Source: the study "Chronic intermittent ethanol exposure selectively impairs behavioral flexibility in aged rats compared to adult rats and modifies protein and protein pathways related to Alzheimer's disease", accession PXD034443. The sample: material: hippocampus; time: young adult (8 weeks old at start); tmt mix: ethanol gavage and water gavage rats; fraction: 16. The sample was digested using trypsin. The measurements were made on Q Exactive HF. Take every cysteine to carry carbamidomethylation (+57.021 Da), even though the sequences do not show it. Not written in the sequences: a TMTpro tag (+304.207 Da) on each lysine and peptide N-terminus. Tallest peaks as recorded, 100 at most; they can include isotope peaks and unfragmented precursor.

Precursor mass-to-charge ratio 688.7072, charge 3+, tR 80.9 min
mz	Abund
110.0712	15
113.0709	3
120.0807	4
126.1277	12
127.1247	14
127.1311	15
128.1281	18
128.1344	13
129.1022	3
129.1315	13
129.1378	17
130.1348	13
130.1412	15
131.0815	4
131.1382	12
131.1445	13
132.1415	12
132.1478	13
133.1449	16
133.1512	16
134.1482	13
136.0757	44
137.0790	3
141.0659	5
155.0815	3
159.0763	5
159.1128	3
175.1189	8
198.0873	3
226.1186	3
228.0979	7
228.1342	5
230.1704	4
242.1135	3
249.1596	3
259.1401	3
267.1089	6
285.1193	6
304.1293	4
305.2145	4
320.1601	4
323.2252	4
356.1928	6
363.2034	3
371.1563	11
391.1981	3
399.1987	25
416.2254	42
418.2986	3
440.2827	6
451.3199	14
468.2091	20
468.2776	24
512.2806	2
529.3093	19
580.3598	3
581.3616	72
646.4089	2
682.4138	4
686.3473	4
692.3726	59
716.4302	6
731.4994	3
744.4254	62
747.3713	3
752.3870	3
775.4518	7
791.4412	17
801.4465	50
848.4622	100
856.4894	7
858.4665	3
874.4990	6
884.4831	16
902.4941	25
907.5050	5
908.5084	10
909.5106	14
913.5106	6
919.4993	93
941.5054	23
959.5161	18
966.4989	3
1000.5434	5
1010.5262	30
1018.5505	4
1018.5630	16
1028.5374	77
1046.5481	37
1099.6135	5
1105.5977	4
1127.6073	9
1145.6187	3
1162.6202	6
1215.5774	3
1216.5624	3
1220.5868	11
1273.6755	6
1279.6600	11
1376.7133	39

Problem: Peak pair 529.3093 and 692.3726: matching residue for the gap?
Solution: The separation is 163.0633, consistent with tyrosine (Y) at residue mass 163.0633.

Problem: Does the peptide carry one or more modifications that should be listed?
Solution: No modification to report.

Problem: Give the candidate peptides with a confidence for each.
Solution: YLYGTGSVAGVYLPGSR
ID confidence: almost certain, 99%

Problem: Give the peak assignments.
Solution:
reporter ion 126.1277
reporter ion 127.1247
reporter ion 127.1311
reporter ion 128.1281
reporter ion 128.1344
reporter ion 129.1315
reporter ion 129.1378
reporter ion 130.1348
reporter ion 130.1412
internal-GT-CO 131.0815
reporter ion 131.1382
reporter ion 131.1445
reporter ion 132.1415
reporter ion 132.1478
reporter ion 133.1449
reporter ion 133.1512
reporter ion 134.1482
Imm-Y 136.0757
Imm-Y+i 137.0790
internal-GT-H2O 141.0659
internal-PG 155.0815
internal-GT 159.0763
y1 175.1189
internal-VAG 228.1342
internal-PGS 242.1135
intact tag 305.2145
internal-GVY 320.1601
internal-AGVY 391.1981
y4-NH3 399.1987
y4 416.2254
a1 440.2827
b1 468.2776
y5-NH3 512.2806
y5 529.3093
b2 581.3616
y6 692.3726
a3 716.4302
b3 744.4254
y7 791.4412
b4 801.4465
y8 848.4622
a5 874.4990
b5-H2O 884.4831
b5 902.4941
y9 919.4993
b6-H2O 941.5054
b6 959.5161
a7 1018.5505
y10 1018.5630
b7-H2O 1028.5374
b7 1046.5481
y11 1105.5977
b8-H2O 1127.6073
b8 1145.6187
y12 1162.6202
b10 1273.6755

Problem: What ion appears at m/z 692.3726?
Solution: For m/z 692.3726, the assignment is y6: the last 6 residues (YLPGSR), charge 1+.

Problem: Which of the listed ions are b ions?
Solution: b1, b2, b3, b4, b5, b6, b7, b8 and b10.